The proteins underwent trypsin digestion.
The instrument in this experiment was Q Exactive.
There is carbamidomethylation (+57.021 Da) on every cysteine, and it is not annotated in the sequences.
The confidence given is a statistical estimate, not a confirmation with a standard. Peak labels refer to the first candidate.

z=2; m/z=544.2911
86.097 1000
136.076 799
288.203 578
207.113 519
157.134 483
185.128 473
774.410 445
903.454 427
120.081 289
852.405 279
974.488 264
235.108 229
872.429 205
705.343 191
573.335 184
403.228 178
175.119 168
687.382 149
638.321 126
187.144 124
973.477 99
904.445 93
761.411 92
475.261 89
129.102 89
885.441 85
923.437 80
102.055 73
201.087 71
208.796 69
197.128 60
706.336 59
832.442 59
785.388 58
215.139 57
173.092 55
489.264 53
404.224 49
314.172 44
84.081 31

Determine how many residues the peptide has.
The peptide is 10 residues long.

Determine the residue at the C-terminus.
R, that is, arginine.

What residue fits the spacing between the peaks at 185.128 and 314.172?
For a gap of 129.044, the match is glutamate (E), with residue mass 129.043.

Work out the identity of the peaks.
175.119 [y1 +R]; 288.203 [y2 +I]; 403.228 [y3 +D]; 573.335 [y5 +GI]; 687.382 [y6 +N]; 774.410 [y7 +S]; 903.454 [y8 +E]; 974.488 [y9 +A]; 185.128 [b2 +LA]; 314.172 [b3 +E]; 885.441 [y8-H2O]; 157.134 [a2]; 173.092 [int(AE-CO)]; 201.087 [int(AE)]; 86.097 [immonium L/I]; 102.055 [immonium E]

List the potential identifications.
LAESNGIDIR
Certainty: secure, 99%
Probable co-eluting peptide: ITSFYATQR (2+, m/z 543.78): 215.139 [b2]; 404.224 [y3]; 475.261 [y4]; 638.321 [y5]; 872.429 [y7]; 973.477 [y8]